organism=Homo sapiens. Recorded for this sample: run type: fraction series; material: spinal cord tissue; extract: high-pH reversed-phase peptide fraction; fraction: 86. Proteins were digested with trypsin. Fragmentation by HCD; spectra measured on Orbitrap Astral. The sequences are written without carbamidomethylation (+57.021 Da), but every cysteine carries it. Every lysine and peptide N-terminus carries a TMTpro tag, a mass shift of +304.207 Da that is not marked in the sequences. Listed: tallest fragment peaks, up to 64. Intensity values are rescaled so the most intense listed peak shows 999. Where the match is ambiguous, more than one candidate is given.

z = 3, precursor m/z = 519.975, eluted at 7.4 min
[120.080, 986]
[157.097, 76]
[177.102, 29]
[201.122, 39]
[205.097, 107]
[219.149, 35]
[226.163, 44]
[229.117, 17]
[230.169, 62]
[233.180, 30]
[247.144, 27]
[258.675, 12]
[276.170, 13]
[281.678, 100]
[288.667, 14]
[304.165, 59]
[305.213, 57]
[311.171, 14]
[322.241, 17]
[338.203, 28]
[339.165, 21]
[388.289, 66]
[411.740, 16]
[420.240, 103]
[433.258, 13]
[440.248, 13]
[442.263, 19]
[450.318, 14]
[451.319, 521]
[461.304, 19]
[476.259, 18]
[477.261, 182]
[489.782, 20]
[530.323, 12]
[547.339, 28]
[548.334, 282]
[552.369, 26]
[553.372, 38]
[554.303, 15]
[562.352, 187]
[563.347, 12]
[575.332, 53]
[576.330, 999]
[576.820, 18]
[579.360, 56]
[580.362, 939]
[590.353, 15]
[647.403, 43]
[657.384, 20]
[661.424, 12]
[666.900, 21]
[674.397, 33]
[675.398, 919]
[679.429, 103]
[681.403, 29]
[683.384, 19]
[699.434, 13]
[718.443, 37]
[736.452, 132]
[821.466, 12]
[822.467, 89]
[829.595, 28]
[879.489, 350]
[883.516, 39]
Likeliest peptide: DGVVFGVEK (firm)
Mods: only the fixed ones; Bond coverage: 8 of 8; Source protein: Proteasome subunit alpha type-3 (PSMA3, P25788); Protein positions: 44-52; Protein's organism: Homo sapiens; Precursor neutral mass: 1556.903 Da
Ion assignments:
[120.080, 986] = F immonium
[157.097, 76] = GV internal
[177.102, 29] = FG-CO internal
[201.122, 39] = VE-CO internal
[205.097, 107] = FG internal
[219.149, 35] = VF-CO internal
[226.163, 44] = y1²⁺
[229.117, 17] = VE internal
[230.169, 62] = ?
[233.180, 30] = ?
[247.144, 27] = VF internal
[258.675, 12] = ?
[276.170, 13] = ?
[281.678, 100] = y2-H2O²⁺
[288.667, 14] = ?
[304.165, 59] = VFG internal
[305.213, 57] = whole tag
[311.171, 14] = ?
[322.241, 17] = ?
[338.203, 28] = ?
[339.165, 21] = ?
[388.289, 66] = ?
[411.740, 16] = ?
[420.240, 103] = b1
[433.258, 13] = y5-H2O²⁺
[440.248, 13] = ?
[442.263, 19] = y5²⁺
[450.318, 14] = ?
[451.319, 521] = y1
[461.304, 19] = ?
[476.259, 18] = ?
[477.261, 182] = b2
[489.782, 20] = ?
[530.323, 12] = ?
[547.339, 28] = ?
[548.334, 282] = a3
[552.369, 26] = ?
[553.372, 38] = ?
[554.303, 15] = ?
[562.352, 187] = y2-H2O
[563.347, 12] = ?
[575.332, 53] = ?
[576.330, 999] = b3
[576.820, 18] = ?
[579.360, 56] = ?
[580.362, 939] = y2
[590.353, 15] = ?
[647.403, 43] = a4
[657.384, 20] = b4-H2O
[661.424, 12] = y3-H2O
[666.900, 21] = ?
[674.397, 33] = ?
[675.398, 919] = b4
[679.429, 103] = y3
[681.403, 29] = ?
[683.384, 19] = ?
[699.434, 13] = ?
[718.443, 37] = y4-H2O
[736.452, 132] = y4
[821.466, 12] = ?
[822.467, 89] = b5
[829.595, 28] = ?
[879.489, 350] = b6
[883.516, 39] = y5